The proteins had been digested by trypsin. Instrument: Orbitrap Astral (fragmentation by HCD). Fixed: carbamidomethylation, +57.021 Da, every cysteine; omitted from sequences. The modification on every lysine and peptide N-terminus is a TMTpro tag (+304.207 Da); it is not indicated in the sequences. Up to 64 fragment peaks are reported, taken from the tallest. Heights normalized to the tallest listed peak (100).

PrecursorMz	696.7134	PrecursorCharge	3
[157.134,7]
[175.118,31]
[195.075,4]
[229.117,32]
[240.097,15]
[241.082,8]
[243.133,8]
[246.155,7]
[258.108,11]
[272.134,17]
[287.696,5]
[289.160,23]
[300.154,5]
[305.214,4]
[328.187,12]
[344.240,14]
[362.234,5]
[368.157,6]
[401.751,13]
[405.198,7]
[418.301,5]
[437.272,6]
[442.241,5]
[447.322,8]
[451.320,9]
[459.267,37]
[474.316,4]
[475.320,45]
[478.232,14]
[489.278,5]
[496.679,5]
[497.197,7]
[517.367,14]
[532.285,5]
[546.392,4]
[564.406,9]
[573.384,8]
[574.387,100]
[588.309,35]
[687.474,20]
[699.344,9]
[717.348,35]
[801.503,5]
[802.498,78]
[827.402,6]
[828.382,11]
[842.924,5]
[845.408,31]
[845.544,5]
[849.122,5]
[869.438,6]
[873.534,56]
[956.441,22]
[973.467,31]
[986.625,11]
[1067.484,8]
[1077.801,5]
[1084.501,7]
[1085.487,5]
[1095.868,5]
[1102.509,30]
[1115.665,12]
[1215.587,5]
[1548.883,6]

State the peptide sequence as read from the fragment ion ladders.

For the precursor at m/z 696.7134 in charge state 3+, the neutral mass is 2087.118 Da.

From a start of water plus a proton (19.018), the y ions read from the C-terminal end:
y1 175.118: +156.100 = R
y2 289.160: +114.042 = N
y4 459.267: +170.107 = perhaps A + V, or G + L/I (order unknown)
y5 588.309: +129.042 = E
y6 717.348: +129.039 = E
y7 845.408: +128.060 = Q
y8 973.467: +128.059 = Q
y9 1102.509: +129.042 = E
y10 1215.587: +113.078 = L/I
Intact peptide (MH+) less the final y ion: 872.54 = a gap of unknown composition

The b ions, taken from the N-terminus, build up from a proton (1.007):
b1 362.234: +361.227 = G with the terminal +304.21
b2 475.320: +113.086 = L/I
b3 574.387: +99.067 = V
b4 687.474: +113.087 = L/I
b5 802.498: +115.024 = D
b6 873.534: +71.036 = A
b7 986.625: +113.091 = L/I
b8 1115.665: +129.040 = E

From these steps alone: GLVLDALEQQEE[gap 170.107]NR. I and L are not distinguished.

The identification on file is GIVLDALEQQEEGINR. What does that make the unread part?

Gap 170.107 -> GI (170.106)
Peptide mass: 2087.118 Da (calculated).

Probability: 0.99
Matched peaks: y(1) (175.118); int LD (229.117); int EQ-H2O (240.097); int LE (243.133); int EQ (258.108); y(2)-NH3 (272.134); y(2) (289.160); int LDA (300.154); intact tag (305.214); int VLD (328.187); b(1) (362.234); y(4)-NH3 (442.241); a(2) (447.322); y(4) (459.267); b(2) (475.320); y(8)-H2O 2+ (478.232); a(3) (546.392); b(3) (574.387); y(5) (588.309); b(4) (687.474); y(6)-H2O (699.344); y(6) (717.348); b(5) (802.498); y(7)-H2O (827.402); y(7)-NH3 (828.382); y(7) (845.408); a(6) (845.544); b(6) (873.534); y(8)-NH3 (956.441); y(8) (973.467); b(7) (986.625); y(9)-H2O (1084.501); y(9)-NH3 (1085.487); y(9) (1102.509); b(8) (1115.665); y(10) (1215.587)